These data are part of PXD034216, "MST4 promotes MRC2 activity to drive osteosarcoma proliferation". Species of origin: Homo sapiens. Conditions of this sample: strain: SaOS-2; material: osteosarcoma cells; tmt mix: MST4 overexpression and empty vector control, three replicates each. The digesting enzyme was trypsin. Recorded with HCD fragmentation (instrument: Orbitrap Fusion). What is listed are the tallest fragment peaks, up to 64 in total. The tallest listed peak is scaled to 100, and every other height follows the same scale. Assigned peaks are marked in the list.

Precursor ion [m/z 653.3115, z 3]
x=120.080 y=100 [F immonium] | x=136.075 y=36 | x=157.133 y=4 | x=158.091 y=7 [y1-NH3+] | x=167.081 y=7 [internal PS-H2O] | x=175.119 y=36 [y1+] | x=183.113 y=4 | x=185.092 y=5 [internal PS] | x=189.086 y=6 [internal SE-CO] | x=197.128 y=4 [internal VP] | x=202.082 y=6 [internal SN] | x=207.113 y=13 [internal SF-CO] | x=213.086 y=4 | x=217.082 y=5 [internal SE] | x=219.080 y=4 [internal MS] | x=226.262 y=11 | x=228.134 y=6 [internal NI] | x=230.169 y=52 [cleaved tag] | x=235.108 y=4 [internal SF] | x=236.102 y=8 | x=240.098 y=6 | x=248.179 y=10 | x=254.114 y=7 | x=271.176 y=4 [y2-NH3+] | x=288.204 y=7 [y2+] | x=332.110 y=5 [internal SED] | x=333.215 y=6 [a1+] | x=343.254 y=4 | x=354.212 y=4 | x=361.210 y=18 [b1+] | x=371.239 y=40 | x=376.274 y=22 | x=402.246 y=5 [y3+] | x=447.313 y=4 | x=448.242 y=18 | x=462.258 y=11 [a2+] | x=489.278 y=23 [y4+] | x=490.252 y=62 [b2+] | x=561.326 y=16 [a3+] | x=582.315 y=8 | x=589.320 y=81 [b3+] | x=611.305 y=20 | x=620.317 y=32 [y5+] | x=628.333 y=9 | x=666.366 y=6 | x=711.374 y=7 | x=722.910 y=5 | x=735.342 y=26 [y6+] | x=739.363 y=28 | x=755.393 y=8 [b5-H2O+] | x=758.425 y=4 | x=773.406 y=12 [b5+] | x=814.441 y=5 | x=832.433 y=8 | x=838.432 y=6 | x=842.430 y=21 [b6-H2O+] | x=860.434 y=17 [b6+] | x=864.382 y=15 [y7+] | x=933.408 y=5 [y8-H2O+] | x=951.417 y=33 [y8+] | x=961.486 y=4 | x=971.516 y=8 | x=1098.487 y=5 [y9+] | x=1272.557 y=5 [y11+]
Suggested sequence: [TMT6plex]-MEVPSSFSEDMSNIR [99%]
Chemical formula: C79[13C]4H133N20[15N]O29S2 | Calculated monoisotopic mass: 1956.9124 Da | Explained intensity: 69% | Cleavages seen: 14 of 14 | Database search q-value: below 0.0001 | Source protein: Ubiquitin carboxyl-terminal hydrolase 34 (USP34, Q70CQ2) | Species: Homo sapiens | Stretches of unproven order: none